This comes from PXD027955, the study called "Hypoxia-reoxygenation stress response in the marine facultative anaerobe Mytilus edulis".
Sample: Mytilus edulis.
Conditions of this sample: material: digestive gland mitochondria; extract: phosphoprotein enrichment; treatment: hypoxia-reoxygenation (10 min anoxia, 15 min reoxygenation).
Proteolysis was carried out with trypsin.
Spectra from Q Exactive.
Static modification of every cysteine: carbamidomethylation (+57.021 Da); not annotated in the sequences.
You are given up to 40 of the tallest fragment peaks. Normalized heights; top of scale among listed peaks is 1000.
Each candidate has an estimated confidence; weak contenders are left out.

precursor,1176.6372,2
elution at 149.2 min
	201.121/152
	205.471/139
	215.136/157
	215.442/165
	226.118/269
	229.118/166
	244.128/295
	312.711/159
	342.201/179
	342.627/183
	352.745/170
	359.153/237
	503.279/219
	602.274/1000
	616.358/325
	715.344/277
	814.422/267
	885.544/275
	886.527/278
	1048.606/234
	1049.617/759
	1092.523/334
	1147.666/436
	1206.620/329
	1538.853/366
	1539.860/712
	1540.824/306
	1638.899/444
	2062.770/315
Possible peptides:
- SGVDKDIVDYIVYGIVIQEVK (0.99)
PTMs: none | Calculated monoisotopic mass: 2351.2624 Da | Explained intensity: 53% | Bonds covered: 11 of 20 | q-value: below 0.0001 | From protein: acetyl-CoA C-acyltransferase (MEDL_21777, A0A8S3RL88) | Protein positions: 86-106 | Taxon: Mytilus edulis
Peak labels: 201.121 [DI-CO internal], 226.118 [b3-H2O], 229.118 [DI internal], 244.128 [b3], 359.153 [b4], 503.279 [y4], 602.274 [b6], 616.358 [y5], 715.344 [b7], 814.422 [b8], 885.544 [y8], 1048.606 [y9], 1092.523 [b10], 1147.666 [y10], 1538.853 [y13]